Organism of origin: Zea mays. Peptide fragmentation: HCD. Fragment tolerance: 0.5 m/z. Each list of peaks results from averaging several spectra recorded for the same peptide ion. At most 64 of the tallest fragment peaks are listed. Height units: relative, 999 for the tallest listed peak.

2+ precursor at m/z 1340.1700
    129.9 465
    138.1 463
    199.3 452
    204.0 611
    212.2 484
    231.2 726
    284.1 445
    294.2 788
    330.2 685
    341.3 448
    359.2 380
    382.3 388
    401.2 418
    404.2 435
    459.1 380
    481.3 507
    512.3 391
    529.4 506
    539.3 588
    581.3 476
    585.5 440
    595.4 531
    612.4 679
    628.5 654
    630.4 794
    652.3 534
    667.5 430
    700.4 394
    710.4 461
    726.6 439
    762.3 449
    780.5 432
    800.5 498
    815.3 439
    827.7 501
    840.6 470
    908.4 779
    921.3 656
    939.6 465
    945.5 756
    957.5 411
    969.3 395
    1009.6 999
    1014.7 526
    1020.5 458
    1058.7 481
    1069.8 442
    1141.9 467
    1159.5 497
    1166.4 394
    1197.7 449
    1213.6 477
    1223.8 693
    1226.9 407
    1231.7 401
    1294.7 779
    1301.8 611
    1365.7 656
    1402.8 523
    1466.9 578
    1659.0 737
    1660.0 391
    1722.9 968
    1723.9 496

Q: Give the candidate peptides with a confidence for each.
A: MVVAQTVEVGAQTAATLTQQTEQM[Oxidation]K
Certainty: 0.99

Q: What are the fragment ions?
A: y2 at 294.2 | y5 at 652.3 | y6 at 780.5 | y7 at 908.4 | y8 at 1009.6 | y10 at 1223.8 | y11 at 1294.7 | y12 at 1365.7 | y13 at 1466.9 | y16 at 1722.9 | b2 at 231.2 | b3 at 330.2 | b4 at 401.2 | b5 at 529.4 | b6 at 630.4 | b9 at 957.5 | b10 at 1014.7 | b12 at 1213.6 | b5-NH3 at 512.3 | b6-H2O at 612.4 | y16+i at 1723.9

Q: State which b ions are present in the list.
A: b2, b3, b4, b5, b6, b9, b10 and b12.

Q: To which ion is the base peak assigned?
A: m/z 1009.6 represents y8, namely the last 8 residues (TQQTEQMK), charge 1+.

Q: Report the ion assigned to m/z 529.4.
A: m/z 529.4 is identified as b5, representing the first 5 residues (MVVAQ), charge 1+.

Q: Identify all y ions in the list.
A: y2, y5, y6, y7, y8, y10, y11, y12, y13 and y16.